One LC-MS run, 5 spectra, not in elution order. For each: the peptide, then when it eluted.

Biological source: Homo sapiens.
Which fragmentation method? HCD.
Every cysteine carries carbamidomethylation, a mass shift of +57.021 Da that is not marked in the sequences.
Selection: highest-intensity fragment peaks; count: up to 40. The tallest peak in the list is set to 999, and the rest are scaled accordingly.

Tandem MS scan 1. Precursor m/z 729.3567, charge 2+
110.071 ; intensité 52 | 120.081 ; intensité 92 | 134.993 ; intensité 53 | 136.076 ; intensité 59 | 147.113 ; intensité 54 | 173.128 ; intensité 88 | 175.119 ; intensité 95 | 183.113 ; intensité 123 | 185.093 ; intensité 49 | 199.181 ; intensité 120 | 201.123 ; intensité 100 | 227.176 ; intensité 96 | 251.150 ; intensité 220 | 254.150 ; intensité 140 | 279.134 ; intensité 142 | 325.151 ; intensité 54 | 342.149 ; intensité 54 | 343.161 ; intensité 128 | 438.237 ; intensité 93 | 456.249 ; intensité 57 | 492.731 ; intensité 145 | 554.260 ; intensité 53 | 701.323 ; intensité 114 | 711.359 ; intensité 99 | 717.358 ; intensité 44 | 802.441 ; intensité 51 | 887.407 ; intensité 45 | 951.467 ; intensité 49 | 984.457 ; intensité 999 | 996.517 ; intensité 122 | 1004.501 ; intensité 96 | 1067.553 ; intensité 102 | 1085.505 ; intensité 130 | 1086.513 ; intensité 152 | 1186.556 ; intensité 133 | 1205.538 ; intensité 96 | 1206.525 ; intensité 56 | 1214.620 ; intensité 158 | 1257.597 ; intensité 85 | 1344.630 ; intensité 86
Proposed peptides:
- ISATTPWFESYR (confidence 0.99)
Assigned peaks: 175.119 = y1+, 554.260 = y4+, 701.323 = y5+, 887.407 = y6+, 984.457 = y7+, 492.731 = y7++, 1085.505 = y8+, 1186.556 = y9+, 1257.597 = y10+, 1344.630 = y11+, 201.123 = b2+, 183.113 = b2-H2O+, 254.150 = b3-H2O+, 456.249 = b5-H2O+, 173.128 = a2+, 120.081 = immonium F, 136.076 = immonium Y, 1086.513 = y8+ 13C
Retention time: 50.4 min

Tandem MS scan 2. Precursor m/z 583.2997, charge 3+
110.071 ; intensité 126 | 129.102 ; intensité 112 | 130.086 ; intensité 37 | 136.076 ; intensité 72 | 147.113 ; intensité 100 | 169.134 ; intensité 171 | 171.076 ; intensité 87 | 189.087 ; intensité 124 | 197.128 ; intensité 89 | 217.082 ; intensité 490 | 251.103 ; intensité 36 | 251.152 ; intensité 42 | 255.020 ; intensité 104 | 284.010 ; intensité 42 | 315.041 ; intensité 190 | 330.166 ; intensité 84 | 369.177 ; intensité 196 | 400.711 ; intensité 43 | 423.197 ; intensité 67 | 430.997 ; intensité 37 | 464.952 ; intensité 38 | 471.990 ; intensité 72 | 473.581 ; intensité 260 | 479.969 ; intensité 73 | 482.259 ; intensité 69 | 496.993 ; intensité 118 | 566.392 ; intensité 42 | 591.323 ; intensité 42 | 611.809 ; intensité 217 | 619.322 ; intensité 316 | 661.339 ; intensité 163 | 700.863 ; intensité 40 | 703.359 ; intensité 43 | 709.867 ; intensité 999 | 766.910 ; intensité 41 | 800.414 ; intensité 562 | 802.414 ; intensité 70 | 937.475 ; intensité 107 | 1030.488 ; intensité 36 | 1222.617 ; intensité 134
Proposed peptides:
- TDIPVGDLHPGEQLEK (confidence 0.99)
Assigned peaks: 147.113 = y1+, 703.359 = y6+, 800.414 = y7+, 400.711 = y7++, 937.475 = y8+, 1222.617 = y11+, 611.809 = y11++, 661.339 = y12++, 709.867 = y13++, 473.581 = y13+++, 217.082 = b2+, 330.166 = b3+, 129.102 = y1-H2O+, 130.086 = y1-NH3+, 700.863 = y13-H2O++, 189.087 = a2+, 169.134 = internal PV-CO, 197.128 = internal PV, 251.152 = internal LH, 369.177 = internal PVGD, 423.197 = internal GDLH, 482.259 = internal PVGDL, 619.322 = internal PVGDLH, 110.071 = immonium H
Retention time: 41.4 min

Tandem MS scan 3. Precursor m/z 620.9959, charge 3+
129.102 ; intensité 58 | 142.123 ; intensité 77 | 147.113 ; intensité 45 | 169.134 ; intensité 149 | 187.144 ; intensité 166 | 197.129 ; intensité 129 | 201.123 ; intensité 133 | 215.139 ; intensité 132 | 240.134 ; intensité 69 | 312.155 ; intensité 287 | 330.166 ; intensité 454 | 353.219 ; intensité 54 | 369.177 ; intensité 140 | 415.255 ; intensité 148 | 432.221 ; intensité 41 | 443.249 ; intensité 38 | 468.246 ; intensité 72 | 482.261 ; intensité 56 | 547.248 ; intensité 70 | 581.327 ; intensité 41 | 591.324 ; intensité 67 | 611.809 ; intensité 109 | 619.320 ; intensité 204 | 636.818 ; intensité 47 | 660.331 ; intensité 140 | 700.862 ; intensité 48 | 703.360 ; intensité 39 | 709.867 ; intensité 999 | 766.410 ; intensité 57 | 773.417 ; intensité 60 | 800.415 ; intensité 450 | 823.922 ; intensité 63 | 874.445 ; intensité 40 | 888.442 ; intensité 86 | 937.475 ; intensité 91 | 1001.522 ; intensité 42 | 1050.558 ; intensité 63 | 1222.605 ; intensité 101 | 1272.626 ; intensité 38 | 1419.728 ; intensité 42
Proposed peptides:
- LTDIPVGDLHPGEQLEK (confidence 0.99)
Assigned peaks: 147.113 = y1+, 703.360 = y6+, 800.415 = y7+, 937.475 = y8+, 1050.558 = y9+, 1222.605 = y11+, 611.809 = y11++, 709.867 = y13++, 766.410 = y14++, 823.922 = y15++, 874.445 = y16++, 215.139 = b2+, 330.166 = b3+, 443.249 = b4+, 129.102 = y1-H2O+, 700.862 = y13-H2O++, 197.129 = b2-H2O+, 312.155 = b3-H2O+, 187.144 = a2+, 415.255 = a4+, 369.177 = internal PVGD, 482.261 = internal PVGDL, 619.320 = internal PVGDLH
Retention time: 44.3 min

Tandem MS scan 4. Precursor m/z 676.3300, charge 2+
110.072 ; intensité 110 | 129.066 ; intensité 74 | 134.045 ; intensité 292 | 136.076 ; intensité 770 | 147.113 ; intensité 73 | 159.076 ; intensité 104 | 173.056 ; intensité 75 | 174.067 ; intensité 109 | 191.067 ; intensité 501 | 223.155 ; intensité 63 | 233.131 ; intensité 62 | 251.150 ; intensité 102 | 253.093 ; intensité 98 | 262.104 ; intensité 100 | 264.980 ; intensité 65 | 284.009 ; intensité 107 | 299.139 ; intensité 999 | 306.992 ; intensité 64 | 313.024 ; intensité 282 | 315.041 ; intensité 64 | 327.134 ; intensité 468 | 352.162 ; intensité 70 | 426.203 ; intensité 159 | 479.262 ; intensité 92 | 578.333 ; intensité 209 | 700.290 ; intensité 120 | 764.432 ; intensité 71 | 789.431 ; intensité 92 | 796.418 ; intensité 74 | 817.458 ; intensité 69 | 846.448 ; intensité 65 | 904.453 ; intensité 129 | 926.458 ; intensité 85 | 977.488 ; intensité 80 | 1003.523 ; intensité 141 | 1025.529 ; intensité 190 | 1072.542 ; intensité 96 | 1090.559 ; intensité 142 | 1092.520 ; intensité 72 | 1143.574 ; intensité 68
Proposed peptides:
- YYVLLHDVSAGD (confidence 0.99)
Assigned peaks: 134.045 = y1+, 191.067 = y2+, 262.104 = y3+, 700.290 = y7+, 926.458 = y9+, 1025.529 = y10+, 327.134 = b2+, 426.203 = b3+, 789.431 = b6+, 904.453 = b7+, 1003.523 = b8+, 1090.559 = b9+, 173.056 = y2-H2O+, 1072.542 = b9-H2O+, 1143.574 = b10-H2O+, 299.139 = a2+, 129.066 = internal AG, 159.076 = internal SA, 223.155 = internal LH-CO, 251.150 = internal LH, 253.093 = internal HD, 352.162 = internal HDV, 479.262 = internal LLHD, 110.072 = immonium H, 136.076 = immonium Y
Retention time: 47.2 min

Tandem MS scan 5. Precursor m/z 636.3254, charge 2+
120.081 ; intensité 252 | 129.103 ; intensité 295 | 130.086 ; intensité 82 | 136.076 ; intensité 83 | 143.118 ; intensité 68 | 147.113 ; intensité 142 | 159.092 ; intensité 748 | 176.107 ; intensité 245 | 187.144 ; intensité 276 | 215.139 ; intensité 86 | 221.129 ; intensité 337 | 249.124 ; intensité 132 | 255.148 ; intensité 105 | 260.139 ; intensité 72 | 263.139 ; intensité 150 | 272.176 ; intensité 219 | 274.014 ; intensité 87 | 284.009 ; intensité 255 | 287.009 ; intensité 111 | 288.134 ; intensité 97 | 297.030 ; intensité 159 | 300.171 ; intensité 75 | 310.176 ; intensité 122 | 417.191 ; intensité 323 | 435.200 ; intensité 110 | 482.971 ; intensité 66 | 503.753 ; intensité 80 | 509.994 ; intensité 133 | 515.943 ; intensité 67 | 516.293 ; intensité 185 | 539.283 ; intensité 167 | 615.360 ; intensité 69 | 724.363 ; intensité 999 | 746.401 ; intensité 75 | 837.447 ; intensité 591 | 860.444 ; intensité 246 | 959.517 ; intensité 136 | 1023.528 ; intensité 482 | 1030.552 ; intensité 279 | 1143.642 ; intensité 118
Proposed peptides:
- FTWLGQTQYK (confidence 0.99)
Assigned peaks: 147.113 = y1+, 310.176 = y2+, 539.283 = y4+, 724.363 = y6+, 837.447 = y7+, 1023.528 = y8+, 249.124 = b2+, 435.200 = b3+, 129.103 = y1-H2O+, 130.086 = y1-NH3+, 503.753 = y8-NH3++, 417.191 = b3-H2O+, 221.129 = a2+, 260.139 = internal TW-CO, 272.176 = internal WL-CO, 288.134 = internal TW, 300.171 = internal WL, 120.081 = immonium F, 136.076 = immonium Y, 159.092 = immonium W
Retention time: 47.0 min